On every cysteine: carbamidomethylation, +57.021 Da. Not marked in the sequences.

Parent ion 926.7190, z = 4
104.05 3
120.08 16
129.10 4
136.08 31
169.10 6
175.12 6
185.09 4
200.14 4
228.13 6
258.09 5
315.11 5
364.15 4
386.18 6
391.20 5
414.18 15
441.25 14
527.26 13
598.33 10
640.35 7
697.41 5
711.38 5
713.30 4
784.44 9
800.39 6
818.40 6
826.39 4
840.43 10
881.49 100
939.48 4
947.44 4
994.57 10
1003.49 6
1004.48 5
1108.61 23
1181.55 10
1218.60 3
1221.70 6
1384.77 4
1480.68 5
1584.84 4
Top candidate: ENKFDALFTDPAMPCGVILAEYLNLPSVYLFR (very likely, 90%)
Molecular formula: C172H259N39O48S2 | Precursor error: +0.1 ppm | Bond coverage: 13 of 31 | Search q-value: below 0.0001 | Precursor neutral mass: 3702.847 Da
Ions assigned:
immonium M: 104.05
immonium F: 120.08
immonium Y: 136.08
int PA: 169.10
y1: 175.12
int PS: 185.09
int LN-CO: 200.14
int LN: 228.13
int PC: 258.09
int PCG: 315.11
int FTD: 364.15
int KFD: 391.20
int PCGV: 414.18
y7++: 441.25
int PCGVI: 527.26
y4: 598.33
int PCGVIL: 640.35
y5: 697.41
y6: 784.44
b7-H2O: 800.39
b7: 818.40
y7: 881.49
y8: 994.57
y9: 1108.61
b10: 1181.55
y10: 1221.70
y11: 1384.77
b13: 1480.68
y13: 1584.84

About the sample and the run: The sample was sourced from Mus musculus. Conditions of this sample: genotype: wild type; material: lung; extract: integral membrane fraction (carbonate-extracted); time: adult. Protease used: trypsin.